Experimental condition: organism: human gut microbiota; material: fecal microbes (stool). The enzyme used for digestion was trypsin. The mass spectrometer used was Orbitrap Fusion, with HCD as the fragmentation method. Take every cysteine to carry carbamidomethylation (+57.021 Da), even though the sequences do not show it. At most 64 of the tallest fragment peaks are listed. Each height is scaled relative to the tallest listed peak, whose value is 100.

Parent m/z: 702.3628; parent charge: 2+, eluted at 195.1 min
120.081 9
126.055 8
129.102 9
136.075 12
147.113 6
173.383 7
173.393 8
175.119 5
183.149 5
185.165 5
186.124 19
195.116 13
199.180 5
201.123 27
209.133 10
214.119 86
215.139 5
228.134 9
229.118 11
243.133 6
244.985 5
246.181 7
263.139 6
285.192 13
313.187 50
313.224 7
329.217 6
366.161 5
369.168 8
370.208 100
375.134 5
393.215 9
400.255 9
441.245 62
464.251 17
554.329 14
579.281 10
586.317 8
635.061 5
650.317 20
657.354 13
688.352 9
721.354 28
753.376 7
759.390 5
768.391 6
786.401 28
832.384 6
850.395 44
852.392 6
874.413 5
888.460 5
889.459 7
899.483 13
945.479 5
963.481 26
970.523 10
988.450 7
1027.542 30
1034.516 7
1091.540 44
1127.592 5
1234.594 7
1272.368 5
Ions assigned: 147.113 = y1 +K | 246.181 = y2 +V | 393.215 = y3 +M[Oxidation] | 464.251 = y4 +A | 579.281 = y5 +D | 650.317 = y6 +A | 721.354 = y7 +A | 850.395 = y8 +E | 963.481 = y9 +I | 1034.516 = y10 +A | 1091.540 = y11 +G | 214.119 = b2 +[Carbamyl]-GL | 313.187 = b3 +V | 370.208 = b4 +G | 441.245 = b5 +A | 554.329 = b6 +I | 129.102 = y1-H2O | 329.217 = y3-CH4SO | 400.255 = y4-CH4SO | 586.317 = y6-CH4SO | 657.354 = y7-CH4SO | 786.401 = y8-CH4SO | 832.384 = y8-H2O | 899.483 = y9-CH4SO | 970.523 = y10-CH4SO | 1027.542 = y11-CH4SO | 186.124 = a2 | 285.192 = a3 | 215.139 = int(IE-CO) | 228.134 = int(VGA) | 243.133 = int(IE)
Plausible peptides: {"[Carbamyl]-GLVGAIEAADAM[Oxidation]VK": 0.90}
Mods: carbamylation on the N-terminus and oxidation on M12
Elemental formula: C59H102N16O21S
Mass error: -1.1 ppm
Observed mass: 1402.711 Da